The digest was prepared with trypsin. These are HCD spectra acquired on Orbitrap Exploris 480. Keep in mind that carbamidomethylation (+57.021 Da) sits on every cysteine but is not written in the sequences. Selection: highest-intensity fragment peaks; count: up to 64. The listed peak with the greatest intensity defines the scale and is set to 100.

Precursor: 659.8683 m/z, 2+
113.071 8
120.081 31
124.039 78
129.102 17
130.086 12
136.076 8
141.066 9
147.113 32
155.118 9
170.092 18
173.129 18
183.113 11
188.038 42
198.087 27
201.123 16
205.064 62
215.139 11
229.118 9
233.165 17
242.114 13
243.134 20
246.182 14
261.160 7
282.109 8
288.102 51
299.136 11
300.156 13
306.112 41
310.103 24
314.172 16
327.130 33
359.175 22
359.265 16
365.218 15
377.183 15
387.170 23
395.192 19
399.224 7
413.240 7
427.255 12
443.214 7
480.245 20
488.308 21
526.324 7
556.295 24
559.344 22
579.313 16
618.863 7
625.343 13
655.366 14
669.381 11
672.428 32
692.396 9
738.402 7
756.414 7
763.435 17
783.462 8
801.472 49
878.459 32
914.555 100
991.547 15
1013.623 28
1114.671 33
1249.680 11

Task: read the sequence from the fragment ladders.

Taking the precursor at m/z 659.8683 with its charge of 2+, we get a neutral mass of 1317.722 Da.

y series from the C-terminal end, starting value H2O + H+ (19.018):
y1 147.113: +128.095 = K
y2 246.182: +99.069 = V
y3 359.265: +113.083 = L/I
y4 488.308: +129.043 = E
y5 559.344: +71.036 = A
y6 672.428: +113.084 = L/I
y7 801.472: +129.044 = E
y8 914.555: +113.083 = L/I
y9 1013.623: +99.068 = V
y10 1114.671: +101.048 = T
Gap from the last y ion to MH+: 204.06 = a gap consistent with G + M(+15.99)

For the b series, read from the N-terminus and start from a proton (1.007):
b2 205.064: +204.057 = a gap consistent with G + M(+15.99)
b3 306.112: +101.048 = T

Combined: [204.057 Da]TVLELAELVK. These steps give only the mass of each gap. Each L may be isoleucine.

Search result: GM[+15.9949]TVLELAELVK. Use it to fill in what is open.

Gap 204.057 -> GM[+15.9949] (204.057)
Whole peptide: calculated 1317.721 Da, measured 1317.722.

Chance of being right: 0.99
Fragment assignments:
- 914.555: y8
- 205.064: b2
- 288.102: b3-H2O
- 801.472: y7
- 306.112: b3
- 1114.671: y10
- 672.428: y6
- 147.113: y1
- 1013.623: y9
- 387.170: b4-H2O
- 559.344: y5
- 488.308: y4
- 243.134: int(LE)
- 173.129: int(TV-CO)
- 129.102: y1-H2O
- 201.123: int(TV)
- 359.265: y3
- 314.172: int(ELA)
- 246.182: y2
- 242.114: b3-CH4SO
- 130.086: y1-NH3
- 427.255: int(LELA)
- 215.139: int(LE-CO)
- 183.113: int(TV-H2O)
- 141.066: b2-CH4SO
- 783.462: y7-H2O
- 443.214: int(ELAE)
- 413.240: int(AELV)